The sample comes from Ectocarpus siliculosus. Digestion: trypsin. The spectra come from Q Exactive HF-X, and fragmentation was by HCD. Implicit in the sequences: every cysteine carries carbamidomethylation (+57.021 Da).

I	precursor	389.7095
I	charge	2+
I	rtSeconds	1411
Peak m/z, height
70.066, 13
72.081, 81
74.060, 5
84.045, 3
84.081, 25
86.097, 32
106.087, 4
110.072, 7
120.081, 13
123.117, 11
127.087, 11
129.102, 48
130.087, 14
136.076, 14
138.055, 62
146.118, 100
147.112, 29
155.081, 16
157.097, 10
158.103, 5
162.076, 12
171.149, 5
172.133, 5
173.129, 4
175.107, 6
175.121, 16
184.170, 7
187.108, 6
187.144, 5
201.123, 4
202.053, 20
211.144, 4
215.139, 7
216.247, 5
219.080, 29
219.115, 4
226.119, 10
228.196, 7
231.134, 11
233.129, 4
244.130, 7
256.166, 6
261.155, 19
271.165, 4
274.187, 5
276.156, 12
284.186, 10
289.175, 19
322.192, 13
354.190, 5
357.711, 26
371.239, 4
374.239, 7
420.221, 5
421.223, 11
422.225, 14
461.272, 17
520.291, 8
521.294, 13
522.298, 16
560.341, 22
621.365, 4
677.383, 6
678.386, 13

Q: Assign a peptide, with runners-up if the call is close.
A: AM[Oxidation]VSLNK [99%]

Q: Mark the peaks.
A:
y1	147.112
y2	261.155
y3	374.239
y4	461.272
y5	560.341
y6++	354.190
b2	219.080
y1-H2O	129.102
y1-NH3	130.087
y2-NH3	244.130
y6-CH4SO++	322.192
b2-CH4SO	155.081
precursor-CH4SO++	357.711
Imm-V	72.081
Imm-K-NH3	84.081
Imm-L/I	86.097

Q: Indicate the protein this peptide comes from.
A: Uncharacterized protein (Esi_0007_0176, D8LRU0), residues 112 to 118.